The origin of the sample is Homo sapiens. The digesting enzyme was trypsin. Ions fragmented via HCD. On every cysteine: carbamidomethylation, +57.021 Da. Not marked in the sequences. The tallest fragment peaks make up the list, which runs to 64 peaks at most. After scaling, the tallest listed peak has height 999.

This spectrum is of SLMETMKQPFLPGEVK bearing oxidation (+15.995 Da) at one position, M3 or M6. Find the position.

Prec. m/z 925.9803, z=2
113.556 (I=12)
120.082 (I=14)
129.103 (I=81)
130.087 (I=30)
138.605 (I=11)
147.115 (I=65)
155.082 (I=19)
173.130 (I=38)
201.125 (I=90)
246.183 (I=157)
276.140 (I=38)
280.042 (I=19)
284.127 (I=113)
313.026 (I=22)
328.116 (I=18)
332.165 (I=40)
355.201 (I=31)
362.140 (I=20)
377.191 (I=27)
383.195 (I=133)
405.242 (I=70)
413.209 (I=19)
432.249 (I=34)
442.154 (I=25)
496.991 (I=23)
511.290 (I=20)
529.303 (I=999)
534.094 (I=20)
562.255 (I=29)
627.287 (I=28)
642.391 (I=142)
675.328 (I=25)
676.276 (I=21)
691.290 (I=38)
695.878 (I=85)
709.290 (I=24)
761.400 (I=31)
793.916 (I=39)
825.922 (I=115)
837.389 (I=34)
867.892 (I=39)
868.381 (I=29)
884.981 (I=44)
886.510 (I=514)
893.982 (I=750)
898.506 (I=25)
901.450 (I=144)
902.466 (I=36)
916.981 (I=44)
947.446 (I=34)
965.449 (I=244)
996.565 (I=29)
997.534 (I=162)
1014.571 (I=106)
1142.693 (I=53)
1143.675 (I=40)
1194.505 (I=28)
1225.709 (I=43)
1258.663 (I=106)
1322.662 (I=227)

The answer is M6, corresponding to SLMETM[+15.9949]KQPFLPGEVK. The fragment evidence, b3 at 332.165, b5 at 562.255 and y12^2+ at 695.878, agrees with M6 but not with M3.

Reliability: near certain
Fragment matches: Imm-F at 120.082; y1-18 at 129.103; y1-17 at 130.087; y1 at 147.115; internal PG at 155.082; a2 at 173.130; b2 at 201.125; y2 at 246.183; internal M[+15.9949]K at 276.140; internal PGE at 284.127; b3 at 332.165; internal MET at 362.140; internal TM[+15.9949]K at 377.191; internal PGEV at 383.195; y4 at 432.249; y5-18 at 511.290; y5 at 529.303; b5 at 562.255; y6 at 642.391; b6-18 at 691.290; y12^2+ at 695.878; b6 at 709.290; y14^2+ at 825.922; b7 at 837.389; y8 at 886.510; precursor-64^2+ at 893.982; b8-64 at 901.450; precursor-18^2+ at 916.981; b8-18 at 947.446; b8 at 965.449; y9-18 at 996.565; y9-17 at 997.534; y9 at 1014.571; y11-64 at 1225.709; b11-64 at 1258.663; b11 at 1322.662